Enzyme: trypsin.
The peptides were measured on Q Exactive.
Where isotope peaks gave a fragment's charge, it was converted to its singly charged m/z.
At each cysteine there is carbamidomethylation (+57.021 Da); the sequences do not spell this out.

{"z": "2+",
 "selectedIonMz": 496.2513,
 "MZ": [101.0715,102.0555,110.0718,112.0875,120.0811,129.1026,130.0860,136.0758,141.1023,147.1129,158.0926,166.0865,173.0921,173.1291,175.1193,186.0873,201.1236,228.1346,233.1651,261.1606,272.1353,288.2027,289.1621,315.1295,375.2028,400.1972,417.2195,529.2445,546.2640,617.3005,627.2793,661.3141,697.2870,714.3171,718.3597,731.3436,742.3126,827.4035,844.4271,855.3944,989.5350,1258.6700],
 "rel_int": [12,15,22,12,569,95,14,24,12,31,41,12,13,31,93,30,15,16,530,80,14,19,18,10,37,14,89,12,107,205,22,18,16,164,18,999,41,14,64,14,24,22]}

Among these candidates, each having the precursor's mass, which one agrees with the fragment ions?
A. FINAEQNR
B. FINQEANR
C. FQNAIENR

A, peptide FINAEQNR. b and y ions matched to peaks: 9 for A, 7 for B and 3 for C.

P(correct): 0.99
Fragment matches: 101.0715 (imm(Q)), 102.0555 (imm(E)), 112.0875 (imm(R-17)), 120.0811 (imm(F)), 158.0926 (y1-17), 175.1193 (y1), 186.0873 (internal NA), 228.1346 (internal IN), 233.1651 (a2), 261.1606 (b2), 272.1353 (y2-17), 289.1621 (y2), 315.1295 (internal NAE), 375.2028 (b3), 400.1972 (y3-17), 417.2195 (y3), 546.2640 (y4), 617.3005 (y5), 714.3171 (y6-17), 731.3436 (y6), 827.4035 (y7-17), 844.4271 (y7)